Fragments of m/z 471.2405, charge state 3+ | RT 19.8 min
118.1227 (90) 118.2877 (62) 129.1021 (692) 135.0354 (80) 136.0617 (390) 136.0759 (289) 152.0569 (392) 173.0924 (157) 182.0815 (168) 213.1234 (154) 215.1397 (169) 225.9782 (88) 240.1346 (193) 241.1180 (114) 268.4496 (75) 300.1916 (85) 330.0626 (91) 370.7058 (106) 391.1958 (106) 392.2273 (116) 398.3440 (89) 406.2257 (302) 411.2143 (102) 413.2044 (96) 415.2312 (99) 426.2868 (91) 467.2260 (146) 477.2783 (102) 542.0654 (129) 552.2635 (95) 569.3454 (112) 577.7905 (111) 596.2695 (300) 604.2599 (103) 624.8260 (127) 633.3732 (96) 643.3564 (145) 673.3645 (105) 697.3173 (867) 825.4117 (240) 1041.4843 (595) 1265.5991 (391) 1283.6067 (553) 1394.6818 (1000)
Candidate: KEISEKTEREY (prob. 99%)
PTMs: none
Precursor error: +0.4 ppm
Bond coverage: 8 of 10
Peak annotations:
118.1227 (90) [none] 118.2877 (62) [none] 129.1021 (692) [none] 135.0354 (80) [none] 136.0617 (390) [none] 136.0759 (289) [imm Y] 152.0569 (392) [none] 173.0924 (157) [none] 182.0815 (168) [y1] 213.1234 (154) [none] 215.1397 (169) [none] 225.9782 (88) [none] 240.1346 (193) [b2-H2O] 241.1180 (114) [b2-NH3] 268.4496 (75) [none] 300.1916 (85) [none] 330.0626 (91) [none] 370.7058 (106) [none] 391.1958 (106) [none] 392.2273 (116) [none] 398.3440 (89) [none] 406.2257 (302) [none] 411.2143 (102) [none] 413.2044 (96) [y6++] 415.2312 (99) [none] 426.2868 (91) [none] 467.2260 (146) [y3] 477.2783 (102) [none] 542.0654 (129) [none] 552.2635 (95) [none] 569.3454 (112) [none] 577.7905 (111) [y9++] 596.2695 (300) [y4] 604.2599 (103) [none] 624.8260 (127) [none] 633.3732 (96) [none] 643.3564 (145) [none] 673.3645 (105) [none] 697.3173 (867) [y5] 825.4117 (240) [y6] 1041.4843 (595) [y8] 1265.5991 (391) [y10-H2O] 1283.6067 (553) [y10] 1394.6818 (1000) [none]

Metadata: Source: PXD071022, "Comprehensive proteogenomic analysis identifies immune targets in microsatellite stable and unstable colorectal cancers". The sample analysed here came from Homo sapiens. Data were acquired on peptides that had not been treated with a protease. Spectra were acquired on Orbitrap Ascend.